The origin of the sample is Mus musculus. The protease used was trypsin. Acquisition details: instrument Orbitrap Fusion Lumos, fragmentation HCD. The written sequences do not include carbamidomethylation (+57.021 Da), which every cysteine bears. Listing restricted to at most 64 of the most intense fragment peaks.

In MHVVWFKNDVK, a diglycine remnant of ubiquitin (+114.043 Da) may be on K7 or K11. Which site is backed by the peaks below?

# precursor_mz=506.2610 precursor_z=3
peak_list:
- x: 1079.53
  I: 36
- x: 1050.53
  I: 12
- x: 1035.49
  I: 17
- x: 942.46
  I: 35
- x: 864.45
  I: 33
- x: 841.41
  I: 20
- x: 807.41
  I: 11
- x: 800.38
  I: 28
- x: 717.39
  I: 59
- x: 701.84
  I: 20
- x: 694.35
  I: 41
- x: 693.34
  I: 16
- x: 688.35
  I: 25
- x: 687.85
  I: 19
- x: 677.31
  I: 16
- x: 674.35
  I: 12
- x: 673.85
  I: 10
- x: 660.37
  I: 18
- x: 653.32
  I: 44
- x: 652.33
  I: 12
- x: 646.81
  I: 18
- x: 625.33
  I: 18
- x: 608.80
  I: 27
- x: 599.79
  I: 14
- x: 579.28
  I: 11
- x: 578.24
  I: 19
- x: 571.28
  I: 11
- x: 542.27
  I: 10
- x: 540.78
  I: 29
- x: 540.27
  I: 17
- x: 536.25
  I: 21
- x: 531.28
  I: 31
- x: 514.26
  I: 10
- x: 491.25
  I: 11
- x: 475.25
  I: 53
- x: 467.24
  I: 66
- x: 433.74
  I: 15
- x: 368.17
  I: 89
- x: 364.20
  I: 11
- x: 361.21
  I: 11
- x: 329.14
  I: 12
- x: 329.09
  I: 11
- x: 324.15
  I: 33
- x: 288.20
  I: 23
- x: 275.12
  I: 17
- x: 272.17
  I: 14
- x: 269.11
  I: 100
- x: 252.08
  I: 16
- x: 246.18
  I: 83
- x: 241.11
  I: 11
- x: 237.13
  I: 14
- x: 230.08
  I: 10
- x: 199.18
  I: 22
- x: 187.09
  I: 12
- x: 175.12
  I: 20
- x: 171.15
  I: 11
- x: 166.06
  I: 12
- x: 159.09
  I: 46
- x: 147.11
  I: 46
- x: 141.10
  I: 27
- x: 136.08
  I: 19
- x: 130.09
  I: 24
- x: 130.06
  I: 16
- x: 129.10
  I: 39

Site = K7; peptide = MHVVWFK[GG]NDVK. y1 at 147.11, y2 at 246.18 and y3 at 361.21 can be matched with the modification on K7, but not with it on K11.

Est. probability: 99%
Labelled peaks: 147.11 (y1) | 246.18 (y2) | 361.21 (y3) | 475.25 (y4) | 717.39 (y5) | 864.45 (y6) | 1050.53 (y7) | 269.11 (b2) | 368.17 (b3) | 467.24 (b4) | 653.32 (b5) | 800.38 (b6) | 129.10 (y1-H2O) | 130.09 (y1-NH3) | 241.11 (a2) | 625.33 (a5) | 230.08 (ND internal) | 237.13 (HV internal) | 329.14 (NDV internal) | 571.28 (K[GG]NDV internal) | 159.09 (imm W)